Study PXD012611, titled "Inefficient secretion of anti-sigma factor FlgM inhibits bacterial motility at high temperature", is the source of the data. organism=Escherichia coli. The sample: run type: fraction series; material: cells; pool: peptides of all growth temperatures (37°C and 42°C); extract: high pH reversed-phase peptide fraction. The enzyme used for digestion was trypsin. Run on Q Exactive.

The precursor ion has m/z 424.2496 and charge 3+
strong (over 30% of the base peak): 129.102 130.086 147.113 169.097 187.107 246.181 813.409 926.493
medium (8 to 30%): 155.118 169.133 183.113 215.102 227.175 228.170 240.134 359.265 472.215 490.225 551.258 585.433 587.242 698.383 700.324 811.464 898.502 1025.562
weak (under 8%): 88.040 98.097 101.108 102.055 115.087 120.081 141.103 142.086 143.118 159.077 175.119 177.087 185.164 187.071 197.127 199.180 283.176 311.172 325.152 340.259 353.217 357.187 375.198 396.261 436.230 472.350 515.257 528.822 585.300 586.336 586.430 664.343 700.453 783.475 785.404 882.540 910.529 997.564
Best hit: VDAERN[Deamidated]LLLVK - 98%
Molecular formula: C56H99N15O18
Precursor mass error: -1.8 ppm
Share of listed intensity explained: 53%
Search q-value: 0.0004
Protein match: Large ribosomal subunit protein uL3 (rplC, P60440)
Taxon: Escherichia coli
Observed mass: 1269.727 Da
Assigned peaks:
mz,ion
147.113,y1
129.102,y1-H2O
130.086,y1-NH3
246.181,y2
187.107,a2
215.102,b2
472.215,internal DAER
585.433,y5
1025.562,b9
359.265,y3
228.170,y2-H2O
997.564,a9
586.336,y10²⁺
472.350,y4
700.453,y6
102.055,imm E
340.259,internal LLL
528.822,y9²⁺
357.187,internal AER
88.040,imm D
101.108,imm K